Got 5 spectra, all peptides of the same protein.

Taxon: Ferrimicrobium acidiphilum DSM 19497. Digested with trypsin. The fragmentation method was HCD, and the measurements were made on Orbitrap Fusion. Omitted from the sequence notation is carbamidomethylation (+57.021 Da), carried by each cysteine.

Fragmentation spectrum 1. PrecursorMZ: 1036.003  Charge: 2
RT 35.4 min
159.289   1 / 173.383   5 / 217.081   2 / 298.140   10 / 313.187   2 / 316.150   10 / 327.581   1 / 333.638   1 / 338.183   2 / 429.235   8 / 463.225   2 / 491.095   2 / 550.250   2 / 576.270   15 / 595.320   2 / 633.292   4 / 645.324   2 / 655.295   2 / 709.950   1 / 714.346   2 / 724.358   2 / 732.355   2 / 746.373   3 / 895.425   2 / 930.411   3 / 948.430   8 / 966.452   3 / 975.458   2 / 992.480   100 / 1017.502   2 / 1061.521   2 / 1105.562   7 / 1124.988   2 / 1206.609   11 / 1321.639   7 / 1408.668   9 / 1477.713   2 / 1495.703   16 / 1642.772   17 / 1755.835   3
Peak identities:
338.183,y2 +YR
595.320,y5 +SAV
724.358,y6 +E
895.425,y8 +GN
992.480,y9 +P
1105.562,y10 +I
1206.609,y11 +T
1321.639,y12 +D
1408.668,y13 +S
1495.703,y14 +S
1642.772,y15 +F
217.081,b2 +DT
316.150,b3 +V
429.235,b4 +I
966.452,b9
975.458,y9-NH3
298.140,b3-H2O
645.324,b6-H2O
732.355,b7-H2O
948.430,b9-H2O
1061.521,b10-H2O
Matches:
1) DTVIFSSDTIPGNESAVYR (firm)

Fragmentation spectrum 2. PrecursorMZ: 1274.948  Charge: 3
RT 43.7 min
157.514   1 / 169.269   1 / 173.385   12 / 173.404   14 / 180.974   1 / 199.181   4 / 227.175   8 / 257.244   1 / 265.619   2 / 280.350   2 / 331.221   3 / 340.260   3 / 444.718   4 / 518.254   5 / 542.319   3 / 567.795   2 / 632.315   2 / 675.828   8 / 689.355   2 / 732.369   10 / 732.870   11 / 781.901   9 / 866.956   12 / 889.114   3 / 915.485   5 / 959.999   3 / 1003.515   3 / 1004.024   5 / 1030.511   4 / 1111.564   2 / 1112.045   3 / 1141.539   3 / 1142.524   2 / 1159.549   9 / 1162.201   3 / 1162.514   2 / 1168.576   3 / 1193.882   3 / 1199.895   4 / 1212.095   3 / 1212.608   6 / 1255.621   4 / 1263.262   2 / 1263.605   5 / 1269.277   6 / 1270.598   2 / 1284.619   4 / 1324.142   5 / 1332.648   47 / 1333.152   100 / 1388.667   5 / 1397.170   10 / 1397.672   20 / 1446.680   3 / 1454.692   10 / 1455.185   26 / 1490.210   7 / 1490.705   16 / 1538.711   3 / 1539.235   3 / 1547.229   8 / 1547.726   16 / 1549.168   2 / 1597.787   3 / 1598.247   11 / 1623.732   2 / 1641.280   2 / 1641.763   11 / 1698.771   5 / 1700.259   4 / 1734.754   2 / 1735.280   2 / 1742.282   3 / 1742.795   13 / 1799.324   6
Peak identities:
331.221,y2 +RR
444.718,y7(2+)
518.254,y8(2+) +F
567.795,y9(2+) +V
1263.605,y10 +E
632.315,y10(2+)
675.828,y11(2+) +S
732.369,y12(2+) +L
781.901,y13(2+) +V
866.956,y15(2+) +GL
959.999,y17(2+) +SV
1003.515,y18(2+) +S
1111.564,y20(2+) +SE
1168.576,y21(2+) +N
1212.095,y22(2+) +S
1255.621,y23(2+) +S
1332.648,y25(2+) +PG
1397.170,y26(2+) +E
1454.692,y27(2+) +D
1490.210,y28(2+) +A
1547.229,y29(2+) +N
1641.280,y31(2+) +ST
1698.771,y32(2+) +D
1742.282,y33(2+) +S
227.175,b2 +LL
340.260,b3 +L
542.319,b5 +SD
915.485,b9
1030.511,b10 +D
1159.549,b11 +E
1446.680,y12-NH3
1324.142,y25-NH3(2+)
1388.667,y26-NH3(2+)
1538.711,y29-NH3(2+)
1141.539,b11-H2O
1142.524,b11-NH3
199.181,a2
1269.277,precursor-NH3(3+)
732.870,y12(2+) M+1
1004.024,y18(2+) M+1
1333.152,y25(2+) M+1
1397.672,y26(2+) M+1
1455.185,y27(2+) M+1
1490.705,y28(2+) M+1
1547.726,y29(2+) M+1
Matches:
1) LLLSDSTNADEPGSSNSESSVGLVLSEVFAENQDRR (firm)

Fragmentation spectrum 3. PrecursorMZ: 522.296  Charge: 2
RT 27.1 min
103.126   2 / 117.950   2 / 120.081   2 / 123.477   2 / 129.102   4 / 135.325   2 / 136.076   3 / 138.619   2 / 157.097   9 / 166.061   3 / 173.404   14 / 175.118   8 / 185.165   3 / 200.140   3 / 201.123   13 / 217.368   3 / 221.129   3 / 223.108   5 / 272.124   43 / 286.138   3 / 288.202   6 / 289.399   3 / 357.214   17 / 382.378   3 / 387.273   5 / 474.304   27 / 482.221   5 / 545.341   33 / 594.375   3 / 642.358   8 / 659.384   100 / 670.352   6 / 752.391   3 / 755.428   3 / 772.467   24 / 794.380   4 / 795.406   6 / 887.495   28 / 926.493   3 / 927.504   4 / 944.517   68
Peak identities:
175.118,y1 +R
288.202,y2 +L
387.273,y3 +V
474.304,y4 +S
545.341,y5 +A
659.384,y6 +N
772.467,y7 +I
887.495,y8 +D
944.517,y9 +G
157.097,b2 +VG
272.124,b3 +D
642.358,y6-NH3
482.221,b5-NH3
129.102,a2
286.138,internal GDI
Matches:
1) VGDINASVLR (firm)

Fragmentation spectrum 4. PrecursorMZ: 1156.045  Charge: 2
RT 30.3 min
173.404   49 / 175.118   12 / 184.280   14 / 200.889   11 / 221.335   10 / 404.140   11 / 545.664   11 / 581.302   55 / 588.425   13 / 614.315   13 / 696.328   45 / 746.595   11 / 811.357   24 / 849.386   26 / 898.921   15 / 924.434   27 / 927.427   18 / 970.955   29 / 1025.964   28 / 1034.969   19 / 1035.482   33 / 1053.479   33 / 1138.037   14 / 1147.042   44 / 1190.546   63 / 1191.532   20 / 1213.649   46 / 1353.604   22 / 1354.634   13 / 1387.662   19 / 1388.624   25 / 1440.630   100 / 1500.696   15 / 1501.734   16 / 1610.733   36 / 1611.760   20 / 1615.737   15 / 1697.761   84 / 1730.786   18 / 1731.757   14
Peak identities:
175.118,y1 +R
581.302,y5
696.328,y6 +D
811.357,y7 +D
924.434,y8 +I
1053.479,y9 +E
1190.546,y10 +H
1353.604,y11 +Y
1440.630,y12 +S
1610.733,y14 +GI
1697.761,y15 +S
849.386,y15(2+)
898.921,y16(2+) +V
927.427,y17(2+) +G
970.955,y18(2+) +S
1034.969,y19(2+) +Q
614.315,b6
1387.662,b13
1500.696,b14 +I
1615.737,b15 +D
1730.786,b16 +D
1035.482,y9-H2O
1025.964,y19-H2O(2+)
1147.042,precursor-H2O(2+)
Matches:
1) LEQSGVSGISYHEIDDYGSVR (firm)

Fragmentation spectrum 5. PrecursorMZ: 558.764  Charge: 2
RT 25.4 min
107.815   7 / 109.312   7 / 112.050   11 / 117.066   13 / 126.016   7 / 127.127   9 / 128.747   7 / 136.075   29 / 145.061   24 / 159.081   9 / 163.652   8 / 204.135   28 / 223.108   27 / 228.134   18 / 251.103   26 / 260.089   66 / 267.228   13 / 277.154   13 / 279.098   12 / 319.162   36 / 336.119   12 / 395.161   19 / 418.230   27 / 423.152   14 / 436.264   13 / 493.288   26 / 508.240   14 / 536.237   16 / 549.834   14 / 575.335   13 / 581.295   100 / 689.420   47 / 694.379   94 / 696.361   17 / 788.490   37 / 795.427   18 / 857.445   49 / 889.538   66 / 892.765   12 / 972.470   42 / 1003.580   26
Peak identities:
204.135,y2 +GK
319.162,y3 +D
418.230,y4 +V
581.295,y5 +Y
694.379,y6 +L
857.445,y7 +Y
972.470,y8 +D
145.061,b2 +SG
260.089,b3 +D
423.152,b4 +Y
536.237,b5 +L
117.066,a2
508.240,a5
251.103,internal DY-CO
277.154,internal YL
279.098,internal DY
336.119,internal GDY
136.075,Imm-Y
Matches:
1) SGDYLYVDGK (firm)
Probably mixed in: INTVTIQVTK [z=2] - b2 228.134, y6 689.420, y7 788.490, y8 889.538, y9 1003.580

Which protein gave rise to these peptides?
Ribonuclease J 1 (rnjA, A0A0D8FVU2).

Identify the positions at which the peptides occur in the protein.
LEQSGVSGISYHEIDDYGSVR (110-130), LLLSDSTNADEPGSSNSESSVGLVLSEVFAENQDRR (193-228), DTVIFSSDTIPGNESAVYR (329-347), SGDYLYVDGK (440-449), VGDINASVLR (450-459).

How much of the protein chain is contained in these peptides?
96 of 555 residues, which is 17%.